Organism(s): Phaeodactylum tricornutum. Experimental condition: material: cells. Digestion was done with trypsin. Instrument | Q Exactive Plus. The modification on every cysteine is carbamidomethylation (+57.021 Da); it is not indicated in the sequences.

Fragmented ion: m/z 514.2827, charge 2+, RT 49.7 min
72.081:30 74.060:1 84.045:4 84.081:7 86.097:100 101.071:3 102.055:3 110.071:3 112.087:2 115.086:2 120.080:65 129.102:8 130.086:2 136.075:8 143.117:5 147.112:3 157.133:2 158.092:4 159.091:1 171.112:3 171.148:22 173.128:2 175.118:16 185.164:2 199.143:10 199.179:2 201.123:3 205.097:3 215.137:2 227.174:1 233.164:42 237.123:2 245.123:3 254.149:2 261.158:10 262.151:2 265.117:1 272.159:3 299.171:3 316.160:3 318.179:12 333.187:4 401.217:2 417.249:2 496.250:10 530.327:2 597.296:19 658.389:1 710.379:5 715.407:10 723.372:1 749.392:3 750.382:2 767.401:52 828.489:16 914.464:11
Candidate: LFGLTYASR
Estimated confidence: confident
Modifications: none
Chemical formula: C48H74N12O13
Theoretical neutral mass: 1026.5498 Da
Mass error: +1.0 ppm
Explained intensity: 72%
Order taken from the database: none
Fragment ions:
72.081 30 n/a
74.060 1 imm. T
84.045 4 n/a
84.081 7 n/a
86.097 100 imm. L/I
101.071 3 n/a
102.055 3 n/a
110.071 3 n/a
112.087 2 imm. R-NH3
115.086 2 n/a
120.080 65 imm. F
129.102 8 n/a
130.086 2 n/a
136.075 8 imm. Y
143.117 5 int(GL-CO)
147.112 3 n/a
157.133 2 n/a
158.092 4 y1-NH3
159.091 1 n/a
171.112 3 int(GL)
171.148 22 n/a
173.128 2 n/a
175.118 16 y1
185.164 2 n/a
199.143 10 n/a
199.179 2 n/a
201.123 3 n/a
205.097 3 int(FG)
215.137 2 int(LT)
227.174 1 n/a
233.164 42 a2
237.123 2 int(TY-CO)
245.123 3 y2-NH3
254.149 2 int(GLT-H2O)
261.158 10 b2
262.151 2 y2
265.117 1 int(TY)
272.159 3 int(GLT)
299.171 3 n/a
316.160 3 y3-NH3
318.179 12 b3
333.187 4 y3
401.217 2 n/a
417.249 2 n/a
496.250 10 y4
530.327 2 n/a
597.296 19 y5
658.389 1 n/a
710.379 5 y6
715.407 10 n/a
723.372 1 n/a
749.392 3 y7-H2O
750.382 2 n/a
767.401 52 y7
828.489 16 n/a
914.464 11 y8
Probably mixed in: VVLGQLLER (2+, m/z 513.82): b2 199.143, y4 530.327, y5 658.389, y6 715.407, y7 828.489